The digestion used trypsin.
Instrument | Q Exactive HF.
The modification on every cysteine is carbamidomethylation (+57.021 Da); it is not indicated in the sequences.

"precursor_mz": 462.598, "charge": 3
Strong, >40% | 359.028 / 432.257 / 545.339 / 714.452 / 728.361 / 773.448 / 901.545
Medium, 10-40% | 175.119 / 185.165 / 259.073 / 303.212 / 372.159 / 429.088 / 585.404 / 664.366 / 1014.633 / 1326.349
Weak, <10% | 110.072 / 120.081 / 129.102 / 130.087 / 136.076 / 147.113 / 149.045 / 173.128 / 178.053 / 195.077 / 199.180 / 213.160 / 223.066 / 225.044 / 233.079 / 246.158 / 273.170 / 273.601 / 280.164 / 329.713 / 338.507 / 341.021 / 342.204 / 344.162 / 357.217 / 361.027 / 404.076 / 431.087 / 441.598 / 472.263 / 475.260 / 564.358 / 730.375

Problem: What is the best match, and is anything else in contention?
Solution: (pyro)-QM(ox)IIKDILEKR
Confidence in the match: 99%

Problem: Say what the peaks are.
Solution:
| m/z | ion |
|---|---|
| 175.119 | y1+ |
| 195.077 | b2-CH4SO+ |
| 259.073 | b2+ |
| 273.170 | y4++ |
| 303.212 | y2+ |
| 329.713 | y5++ |
| 342.204 | int DIL |
| 344.162 | a3+ |
| 372.159 | b3+ |
| 432.257 | y3+ |
| 545.339 | y4+ |
| 564.358 | y9++ |
| 664.366 | b6-CH4SO+ |
| 728.361 | b6+ |
| 773.448 | y6+ |
| 901.545 | y7+ |
| 1014.633 | y8+ |

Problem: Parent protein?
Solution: Small ribosomal subunit protein uS2c (rps2-1, O47027), residues 446 to 456; the same sequence is also encoded elsewhere (other genes: 1).